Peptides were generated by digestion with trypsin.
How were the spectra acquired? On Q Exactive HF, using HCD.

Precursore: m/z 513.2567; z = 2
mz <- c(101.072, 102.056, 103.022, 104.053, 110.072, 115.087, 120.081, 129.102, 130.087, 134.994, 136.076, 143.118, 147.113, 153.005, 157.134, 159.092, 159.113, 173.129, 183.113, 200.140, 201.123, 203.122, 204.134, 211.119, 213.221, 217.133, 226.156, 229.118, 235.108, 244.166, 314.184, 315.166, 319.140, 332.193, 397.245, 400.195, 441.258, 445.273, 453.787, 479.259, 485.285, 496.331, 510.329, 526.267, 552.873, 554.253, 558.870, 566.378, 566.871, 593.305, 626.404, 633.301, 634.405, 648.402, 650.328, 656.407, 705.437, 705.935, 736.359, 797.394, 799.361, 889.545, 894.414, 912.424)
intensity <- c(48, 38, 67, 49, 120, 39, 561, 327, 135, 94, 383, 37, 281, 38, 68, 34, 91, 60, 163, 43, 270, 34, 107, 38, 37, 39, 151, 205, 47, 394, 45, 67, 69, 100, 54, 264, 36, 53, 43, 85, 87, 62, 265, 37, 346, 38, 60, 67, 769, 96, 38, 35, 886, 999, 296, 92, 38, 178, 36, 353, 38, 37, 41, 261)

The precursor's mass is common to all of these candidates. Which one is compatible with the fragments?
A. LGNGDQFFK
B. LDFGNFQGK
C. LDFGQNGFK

It's B: LDFGNFQGK. b and y ions that find a matching peak: 3 for A, 9 for B and 6 for C.

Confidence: 0.99
Peak annotations: 120.08 [F immonium]; 797.39 [y7]; 129.10 [y1-H2O]; 650.33 [y6]; 147.11 [y1]; 201.12 [a2]; 912.42 [y8]; 229.12 [b2]; 130.09 [y1-NH3]; 204.13 [y2]; 332.19 [y3]; 593.31 [y5]; 479.26 [y4]; 319.14 [internal FGN]; 315.17 [y3-NH3]; 101.07 [Q immonium]; 314.18 [y3-H2O]; 894.41 [y8-H2O]; 633.30 [y6-NH3]